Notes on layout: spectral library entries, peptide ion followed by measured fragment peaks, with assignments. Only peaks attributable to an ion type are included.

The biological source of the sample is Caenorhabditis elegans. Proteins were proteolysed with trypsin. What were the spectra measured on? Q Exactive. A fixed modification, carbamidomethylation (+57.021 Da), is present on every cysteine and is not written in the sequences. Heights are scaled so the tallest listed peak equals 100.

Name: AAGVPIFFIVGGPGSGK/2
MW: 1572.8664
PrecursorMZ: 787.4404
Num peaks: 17
120.081 30 imm. F
129.102 44 y1-H2O
200.103 65 b3
271.176 100 a4
299.171 24 b4
358.212 18 int PIF
445.239 16 y5
502.260 17 y6
505.278 17 int PIFF
559.283 51 y7
618.364 14 int PIFFI
638.355 20 y13++
658.351 38 y8
771.430 18 y9
918.503 23 y10
1065.570 45 y11
1275.708 84 y13
Confidence in the match: 0.99